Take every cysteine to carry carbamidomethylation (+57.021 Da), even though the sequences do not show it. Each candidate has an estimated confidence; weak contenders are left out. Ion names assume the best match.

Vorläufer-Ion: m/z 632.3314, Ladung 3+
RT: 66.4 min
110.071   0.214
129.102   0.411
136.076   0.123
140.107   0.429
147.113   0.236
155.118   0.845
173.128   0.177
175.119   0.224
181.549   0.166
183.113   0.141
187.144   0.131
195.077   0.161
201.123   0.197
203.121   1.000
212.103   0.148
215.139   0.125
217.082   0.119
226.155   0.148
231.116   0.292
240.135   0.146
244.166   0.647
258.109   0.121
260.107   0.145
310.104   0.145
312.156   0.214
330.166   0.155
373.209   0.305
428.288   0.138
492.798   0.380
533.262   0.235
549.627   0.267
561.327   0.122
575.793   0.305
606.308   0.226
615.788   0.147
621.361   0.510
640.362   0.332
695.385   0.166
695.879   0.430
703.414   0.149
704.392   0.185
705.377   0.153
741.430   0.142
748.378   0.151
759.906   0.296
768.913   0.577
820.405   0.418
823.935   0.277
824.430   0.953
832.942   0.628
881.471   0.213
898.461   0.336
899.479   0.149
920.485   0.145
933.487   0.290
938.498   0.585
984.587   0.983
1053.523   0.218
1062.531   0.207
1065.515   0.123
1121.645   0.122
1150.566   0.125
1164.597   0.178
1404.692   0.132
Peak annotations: 110.071 -> imm(H), 129.102 -> y1-H2O, 147.113 -> y1, 203.121 -> a2, 226.155 -> y2-H2O, 231.116 -> b2, 244.166 -> y2, 258.109 -> int. QE, 260.107 -> int. MQ, 428.288 -> y3, 492.798 -> y7++, 561.327 -> y8++, 640.362 -> y10++, 695.385 -> y11-H2O++, 695.879 -> y11-NH3++, 703.414 -> y5, 704.392 -> y11++, 741.430 -> int. PK(+56.03)FQK(+56.03), 759.906 -> y12-H2O++, 768.913 -> y12++, 823.935 -> y13-H2O++, 824.430 -> y13-NH3++, 832.942 -> y13++, 898.461 -> y14++, 984.587 -> y7, 1121.645 -> y8
Candidates:
- VMQEQGTHPK(+56.03)FQK(+56.03)PK, 0.85
Precursor mass error: -2.5 ppm
Bond coverage: 11 of 14
Protein: Myosin-9 (MYH9, P35579)
Observed mass: 1893.972 Da

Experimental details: Species in the dataset: Escherichia coli and Homo sapiens. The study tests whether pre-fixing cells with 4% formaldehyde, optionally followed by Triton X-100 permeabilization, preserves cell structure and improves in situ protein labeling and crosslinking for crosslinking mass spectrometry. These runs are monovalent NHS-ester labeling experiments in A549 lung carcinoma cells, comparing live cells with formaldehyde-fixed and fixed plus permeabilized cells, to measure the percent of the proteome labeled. Experimental condition: strain: A549; material: cells; treatment: 4% formaldehyde fixation; dose: 1 mM labeling reagent; time: 30 min labeling; medium: Ham's F-12K with 10% FBS. Digest: trypsin. How were the spectra acquired? On Orbitrap Eclipse, using HCD.